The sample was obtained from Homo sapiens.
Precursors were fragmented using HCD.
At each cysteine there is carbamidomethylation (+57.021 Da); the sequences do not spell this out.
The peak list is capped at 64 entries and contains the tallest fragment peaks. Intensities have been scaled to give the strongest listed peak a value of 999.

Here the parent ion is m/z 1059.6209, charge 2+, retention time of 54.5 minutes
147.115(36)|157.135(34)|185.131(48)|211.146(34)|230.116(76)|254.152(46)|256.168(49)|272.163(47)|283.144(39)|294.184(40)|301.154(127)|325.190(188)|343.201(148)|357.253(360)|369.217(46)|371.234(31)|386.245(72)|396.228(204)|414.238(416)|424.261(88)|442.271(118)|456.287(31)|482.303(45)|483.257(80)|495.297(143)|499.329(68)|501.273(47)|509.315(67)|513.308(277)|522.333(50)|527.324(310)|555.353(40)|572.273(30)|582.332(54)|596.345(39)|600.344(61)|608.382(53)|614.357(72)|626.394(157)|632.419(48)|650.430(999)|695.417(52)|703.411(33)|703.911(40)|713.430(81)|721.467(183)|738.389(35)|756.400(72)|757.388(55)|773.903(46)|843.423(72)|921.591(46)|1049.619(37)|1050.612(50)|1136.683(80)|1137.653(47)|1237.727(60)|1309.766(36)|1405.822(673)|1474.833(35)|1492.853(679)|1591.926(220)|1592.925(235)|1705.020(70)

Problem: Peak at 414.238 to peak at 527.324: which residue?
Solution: The distance between the peaks is 113.086, which fits the residue mass of leucine or isoleucine (L/I), 113.084.

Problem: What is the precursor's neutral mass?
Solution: In daltons, 2117.227, from (m/z − 1.00728) × 2.

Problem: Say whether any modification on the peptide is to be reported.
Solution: No, nothing to report.

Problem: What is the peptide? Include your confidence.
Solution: AISAALVSPATSQSIAPPVPLK (prob. 0.99)

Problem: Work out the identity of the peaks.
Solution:
- 147.115: y1 +K
- 357.253: y3 +PL
- 650.430: y6 +PPV
- 721.467: y7 +A
- 921.591: y9 +SI
- 1136.683: y11 +SQ
- 1237.727: y12 +T
- 1405.822: y14 +PA
- 703.411: y14²⁺
- 1492.853: y15 +S
- 1591.926: y16 +V
- 1705.020: y17 +L
- 185.131: b2 +AI
- 272.163: b3 +S
- 343.201: b4 +A
- 414.238: b5 +A
- 527.324: b6 +L
- 626.394: b7 +V
- 713.430: b8 +S
- 1474.833: y15-H2O
- 254.152: b3-H2O
- 325.190: b4-H2O
- 396.228: b5-H2O
- 509.315: b6-H2O
- 608.382: b7-H2O
- 695.417: b8-H2O
- 157.135: a2
- 386.245: a5
- 499.329: a6
- 1050.612: prec-H2O²⁺
- 211.146: internal PL
- 230.116: internal SAA
- 256.168: internal AAL
- 294.184: internal PPV
- 369.217: internal SIAP
- 371.234: internal ALVS
- 572.273: internal PATSQS
- 703.911: y14²⁺ isotope
- 1592.925: y16 isotope

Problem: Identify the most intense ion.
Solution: Ion: y6. m/z: 650.430. Corresponds to the last 6 residues (PPVPLK), charge 1+.

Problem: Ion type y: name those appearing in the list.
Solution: y1, y3, y6, y7, y9, y11, y12, y14, y15, y16 and y17.

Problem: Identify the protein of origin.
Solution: Mitotic checkpoint serine/threonine-protein kinase BUB1 (BUB1, O43683), residues 368 to 389.